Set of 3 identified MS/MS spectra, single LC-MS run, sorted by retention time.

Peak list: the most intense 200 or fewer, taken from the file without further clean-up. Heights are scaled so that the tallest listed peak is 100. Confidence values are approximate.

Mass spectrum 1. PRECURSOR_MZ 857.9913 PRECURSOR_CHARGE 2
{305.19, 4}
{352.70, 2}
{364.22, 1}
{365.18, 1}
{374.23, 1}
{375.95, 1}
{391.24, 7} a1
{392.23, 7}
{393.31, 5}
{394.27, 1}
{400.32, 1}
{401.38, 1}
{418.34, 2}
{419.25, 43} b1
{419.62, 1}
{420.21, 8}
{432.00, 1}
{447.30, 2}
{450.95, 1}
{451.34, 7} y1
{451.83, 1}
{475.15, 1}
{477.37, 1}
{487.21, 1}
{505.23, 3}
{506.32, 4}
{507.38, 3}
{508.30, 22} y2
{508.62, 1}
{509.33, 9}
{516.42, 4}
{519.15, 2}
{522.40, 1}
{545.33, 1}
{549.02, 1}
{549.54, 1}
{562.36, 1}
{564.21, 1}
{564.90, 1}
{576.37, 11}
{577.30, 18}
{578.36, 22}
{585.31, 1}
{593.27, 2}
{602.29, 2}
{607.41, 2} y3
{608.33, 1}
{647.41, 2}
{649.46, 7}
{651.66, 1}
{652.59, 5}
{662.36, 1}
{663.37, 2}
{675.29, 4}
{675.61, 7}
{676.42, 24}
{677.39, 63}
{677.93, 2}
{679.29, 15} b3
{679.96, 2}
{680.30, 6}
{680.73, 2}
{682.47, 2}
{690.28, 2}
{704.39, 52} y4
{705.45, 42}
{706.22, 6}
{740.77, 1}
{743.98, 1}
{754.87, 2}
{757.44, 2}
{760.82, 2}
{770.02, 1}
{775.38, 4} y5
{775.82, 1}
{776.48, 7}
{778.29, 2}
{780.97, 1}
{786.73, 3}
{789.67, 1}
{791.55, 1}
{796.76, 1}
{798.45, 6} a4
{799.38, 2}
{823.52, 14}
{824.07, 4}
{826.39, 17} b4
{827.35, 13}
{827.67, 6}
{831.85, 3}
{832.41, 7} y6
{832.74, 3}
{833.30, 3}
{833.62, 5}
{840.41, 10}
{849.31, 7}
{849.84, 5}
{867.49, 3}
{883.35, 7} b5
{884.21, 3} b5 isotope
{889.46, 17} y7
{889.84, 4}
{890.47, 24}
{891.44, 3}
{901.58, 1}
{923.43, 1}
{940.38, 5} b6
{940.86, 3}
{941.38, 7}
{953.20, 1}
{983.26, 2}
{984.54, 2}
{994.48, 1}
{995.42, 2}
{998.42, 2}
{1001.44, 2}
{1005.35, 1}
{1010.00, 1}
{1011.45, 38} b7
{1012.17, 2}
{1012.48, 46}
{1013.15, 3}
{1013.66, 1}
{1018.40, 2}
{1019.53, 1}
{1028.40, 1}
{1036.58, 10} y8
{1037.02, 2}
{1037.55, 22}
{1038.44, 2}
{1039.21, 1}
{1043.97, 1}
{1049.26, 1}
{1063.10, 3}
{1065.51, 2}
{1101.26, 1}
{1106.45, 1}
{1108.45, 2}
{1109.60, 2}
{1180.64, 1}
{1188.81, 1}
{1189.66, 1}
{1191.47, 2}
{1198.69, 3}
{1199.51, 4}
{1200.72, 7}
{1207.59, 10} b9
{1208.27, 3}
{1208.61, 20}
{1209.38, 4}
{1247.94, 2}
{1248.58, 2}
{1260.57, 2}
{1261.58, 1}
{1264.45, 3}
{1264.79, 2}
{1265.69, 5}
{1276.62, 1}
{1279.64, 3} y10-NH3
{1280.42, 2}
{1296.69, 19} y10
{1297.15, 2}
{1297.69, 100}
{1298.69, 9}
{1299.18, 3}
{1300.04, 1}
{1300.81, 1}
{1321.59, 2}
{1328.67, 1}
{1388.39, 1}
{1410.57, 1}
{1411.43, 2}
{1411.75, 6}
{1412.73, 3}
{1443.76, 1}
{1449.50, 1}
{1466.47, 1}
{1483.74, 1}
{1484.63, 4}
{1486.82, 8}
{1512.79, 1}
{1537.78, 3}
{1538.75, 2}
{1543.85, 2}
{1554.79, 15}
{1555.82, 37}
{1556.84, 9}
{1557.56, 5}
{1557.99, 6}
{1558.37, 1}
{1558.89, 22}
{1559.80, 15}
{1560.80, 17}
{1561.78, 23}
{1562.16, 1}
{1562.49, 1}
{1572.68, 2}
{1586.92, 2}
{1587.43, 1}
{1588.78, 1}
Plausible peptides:
1. [TMTpro]-NPYFGGAPVGK[TMTpro] (near certain)
Theoretical neutral mass: 1713.9699 Da
Precursor mass error: -1.1 ppm
Bond coverage: 9 of 10
From protein: Putative sugar binding secreted protein (KY5_2940, A0A291Q8S2)
Protein's organism: Streptomyces formicae
Measured neutral mass: 1713.968 Da
Order taken from the database: P2-Y3

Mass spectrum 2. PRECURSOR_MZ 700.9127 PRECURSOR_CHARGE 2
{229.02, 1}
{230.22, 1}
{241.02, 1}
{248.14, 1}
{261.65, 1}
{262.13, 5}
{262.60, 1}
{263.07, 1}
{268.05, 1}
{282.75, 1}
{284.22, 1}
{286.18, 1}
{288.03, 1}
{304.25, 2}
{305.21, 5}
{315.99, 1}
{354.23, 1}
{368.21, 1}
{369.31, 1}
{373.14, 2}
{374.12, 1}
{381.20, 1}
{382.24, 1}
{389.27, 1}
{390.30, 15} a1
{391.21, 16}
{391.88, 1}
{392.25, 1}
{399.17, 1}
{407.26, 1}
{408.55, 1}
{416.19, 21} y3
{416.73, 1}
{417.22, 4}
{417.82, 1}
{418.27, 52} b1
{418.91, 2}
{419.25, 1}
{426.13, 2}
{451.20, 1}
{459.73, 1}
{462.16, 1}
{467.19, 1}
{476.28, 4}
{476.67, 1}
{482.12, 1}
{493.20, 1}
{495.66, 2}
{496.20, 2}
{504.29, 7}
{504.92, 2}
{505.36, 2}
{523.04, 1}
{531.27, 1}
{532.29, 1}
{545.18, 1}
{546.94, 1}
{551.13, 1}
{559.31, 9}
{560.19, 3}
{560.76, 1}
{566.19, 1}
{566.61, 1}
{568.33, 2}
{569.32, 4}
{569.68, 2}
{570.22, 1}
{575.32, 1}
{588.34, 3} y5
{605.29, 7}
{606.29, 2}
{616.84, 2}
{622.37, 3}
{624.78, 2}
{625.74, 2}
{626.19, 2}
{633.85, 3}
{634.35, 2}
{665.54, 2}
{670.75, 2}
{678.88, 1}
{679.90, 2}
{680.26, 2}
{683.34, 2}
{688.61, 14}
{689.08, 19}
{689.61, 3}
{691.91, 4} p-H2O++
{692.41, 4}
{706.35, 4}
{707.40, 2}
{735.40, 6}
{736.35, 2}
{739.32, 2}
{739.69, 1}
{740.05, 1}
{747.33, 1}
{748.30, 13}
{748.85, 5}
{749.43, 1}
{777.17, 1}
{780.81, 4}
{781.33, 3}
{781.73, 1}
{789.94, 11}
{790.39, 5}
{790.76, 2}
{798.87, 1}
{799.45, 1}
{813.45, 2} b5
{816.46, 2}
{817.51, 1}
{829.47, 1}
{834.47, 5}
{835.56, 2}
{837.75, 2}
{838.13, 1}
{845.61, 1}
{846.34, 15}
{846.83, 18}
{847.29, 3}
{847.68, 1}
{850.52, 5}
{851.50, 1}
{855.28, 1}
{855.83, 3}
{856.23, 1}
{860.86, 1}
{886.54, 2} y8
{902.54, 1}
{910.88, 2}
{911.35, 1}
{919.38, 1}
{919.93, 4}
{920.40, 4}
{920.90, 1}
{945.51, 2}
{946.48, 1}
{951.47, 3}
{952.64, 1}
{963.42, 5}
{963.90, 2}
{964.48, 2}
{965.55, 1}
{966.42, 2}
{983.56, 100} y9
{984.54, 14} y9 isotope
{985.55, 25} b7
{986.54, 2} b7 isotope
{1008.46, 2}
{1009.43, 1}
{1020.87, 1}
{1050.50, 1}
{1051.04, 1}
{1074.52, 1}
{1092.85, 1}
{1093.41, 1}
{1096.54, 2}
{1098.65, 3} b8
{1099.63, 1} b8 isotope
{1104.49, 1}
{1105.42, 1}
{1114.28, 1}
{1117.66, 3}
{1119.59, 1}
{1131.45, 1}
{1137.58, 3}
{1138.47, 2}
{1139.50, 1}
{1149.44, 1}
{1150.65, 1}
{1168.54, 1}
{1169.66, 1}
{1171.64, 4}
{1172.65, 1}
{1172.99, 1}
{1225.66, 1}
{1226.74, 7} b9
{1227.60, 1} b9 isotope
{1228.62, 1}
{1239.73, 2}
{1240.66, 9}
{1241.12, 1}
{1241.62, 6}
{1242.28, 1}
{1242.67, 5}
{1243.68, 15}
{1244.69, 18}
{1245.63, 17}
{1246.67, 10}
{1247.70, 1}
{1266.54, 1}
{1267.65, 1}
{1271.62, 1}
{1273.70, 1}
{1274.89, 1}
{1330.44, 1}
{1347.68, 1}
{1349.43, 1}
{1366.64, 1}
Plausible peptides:
1. [TMTpro]-LPGQLGDLQR (very likely)
Theoretical neutral mass: 1399.8108 Da
Precursor mass error: +0.0 ppm
Bond coverage: 6 of 9
Measured neutral mass: 1399.811 Da
Order taken from the database: G3-L5, G6-D7

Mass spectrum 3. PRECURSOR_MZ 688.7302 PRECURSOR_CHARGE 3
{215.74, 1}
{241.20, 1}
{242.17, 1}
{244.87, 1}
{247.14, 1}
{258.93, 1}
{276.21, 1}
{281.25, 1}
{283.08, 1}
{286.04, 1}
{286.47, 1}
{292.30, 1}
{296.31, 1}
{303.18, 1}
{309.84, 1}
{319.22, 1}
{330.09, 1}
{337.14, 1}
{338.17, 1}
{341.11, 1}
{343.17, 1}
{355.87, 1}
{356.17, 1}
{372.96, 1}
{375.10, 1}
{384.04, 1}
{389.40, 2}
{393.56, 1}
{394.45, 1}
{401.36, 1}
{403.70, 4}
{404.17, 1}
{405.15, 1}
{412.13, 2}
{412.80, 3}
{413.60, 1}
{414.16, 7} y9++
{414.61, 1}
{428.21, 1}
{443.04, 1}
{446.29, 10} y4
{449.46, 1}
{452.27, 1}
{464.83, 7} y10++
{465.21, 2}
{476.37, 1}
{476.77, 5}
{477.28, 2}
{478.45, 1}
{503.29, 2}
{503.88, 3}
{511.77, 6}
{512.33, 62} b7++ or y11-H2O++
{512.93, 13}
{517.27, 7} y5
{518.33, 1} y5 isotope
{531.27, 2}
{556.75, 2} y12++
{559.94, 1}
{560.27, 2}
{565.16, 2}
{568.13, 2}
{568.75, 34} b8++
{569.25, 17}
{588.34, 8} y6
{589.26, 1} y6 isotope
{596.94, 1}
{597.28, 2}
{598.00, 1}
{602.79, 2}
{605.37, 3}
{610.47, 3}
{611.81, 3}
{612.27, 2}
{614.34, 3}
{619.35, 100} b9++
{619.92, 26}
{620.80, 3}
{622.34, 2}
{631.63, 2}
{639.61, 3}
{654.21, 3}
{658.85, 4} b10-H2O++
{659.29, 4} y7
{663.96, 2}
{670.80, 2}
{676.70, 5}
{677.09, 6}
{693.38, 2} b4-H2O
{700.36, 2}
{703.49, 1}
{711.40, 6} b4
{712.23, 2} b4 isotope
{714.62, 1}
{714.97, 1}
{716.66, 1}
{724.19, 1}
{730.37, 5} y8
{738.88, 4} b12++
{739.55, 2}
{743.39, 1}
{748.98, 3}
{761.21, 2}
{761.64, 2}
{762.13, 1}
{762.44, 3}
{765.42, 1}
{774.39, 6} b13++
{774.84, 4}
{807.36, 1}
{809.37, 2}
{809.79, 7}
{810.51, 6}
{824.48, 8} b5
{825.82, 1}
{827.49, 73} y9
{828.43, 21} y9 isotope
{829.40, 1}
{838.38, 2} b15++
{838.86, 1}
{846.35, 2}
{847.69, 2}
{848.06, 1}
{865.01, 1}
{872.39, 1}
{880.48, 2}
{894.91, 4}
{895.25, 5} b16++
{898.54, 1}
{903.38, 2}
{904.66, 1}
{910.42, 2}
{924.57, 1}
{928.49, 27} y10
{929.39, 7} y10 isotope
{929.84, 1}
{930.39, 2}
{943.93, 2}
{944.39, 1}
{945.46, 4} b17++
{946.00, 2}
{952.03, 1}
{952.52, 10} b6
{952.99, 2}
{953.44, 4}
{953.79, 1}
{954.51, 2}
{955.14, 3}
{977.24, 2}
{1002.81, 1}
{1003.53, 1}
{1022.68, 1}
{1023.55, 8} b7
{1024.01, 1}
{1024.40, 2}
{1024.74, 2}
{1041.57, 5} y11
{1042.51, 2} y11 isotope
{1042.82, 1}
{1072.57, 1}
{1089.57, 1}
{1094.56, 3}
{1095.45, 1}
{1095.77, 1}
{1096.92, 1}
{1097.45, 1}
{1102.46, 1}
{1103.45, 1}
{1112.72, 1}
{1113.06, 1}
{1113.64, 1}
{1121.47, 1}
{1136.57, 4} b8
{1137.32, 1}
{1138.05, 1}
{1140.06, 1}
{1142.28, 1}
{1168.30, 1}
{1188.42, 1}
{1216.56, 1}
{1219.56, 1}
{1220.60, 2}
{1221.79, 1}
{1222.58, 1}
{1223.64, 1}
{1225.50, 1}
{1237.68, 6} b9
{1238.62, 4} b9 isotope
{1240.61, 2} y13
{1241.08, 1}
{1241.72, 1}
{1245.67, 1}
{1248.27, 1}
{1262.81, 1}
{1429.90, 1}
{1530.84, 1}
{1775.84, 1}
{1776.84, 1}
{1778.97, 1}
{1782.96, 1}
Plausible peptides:
1. [TMTpro]-SFATLQALTPAAAAGLTR (near certain)
Theoretical neutral mass: 2063.1700 Da
Precursor mass error: -0.6 ppm
Bond coverage: 14 of 17
From protein: Cys-tRNA(Pro) deacylase YbaK (KY5_7030, A0A291QKF2)
Protein's organism: Streptomyces formicae
Measured neutral mass: 2063.169 Da
Order taken from the database: S1-T4

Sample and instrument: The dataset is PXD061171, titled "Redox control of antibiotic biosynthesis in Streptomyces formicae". The origin of the sample is Streptomyces formicae. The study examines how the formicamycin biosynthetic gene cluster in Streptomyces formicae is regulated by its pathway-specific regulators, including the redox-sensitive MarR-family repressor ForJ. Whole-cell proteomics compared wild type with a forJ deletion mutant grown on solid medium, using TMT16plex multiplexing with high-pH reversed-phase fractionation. Proteins were digested with trypsin. Setup: Orbitrap Eclipse, CID. Fragments were measured at unit resolution, so match them within 0.5 m/z.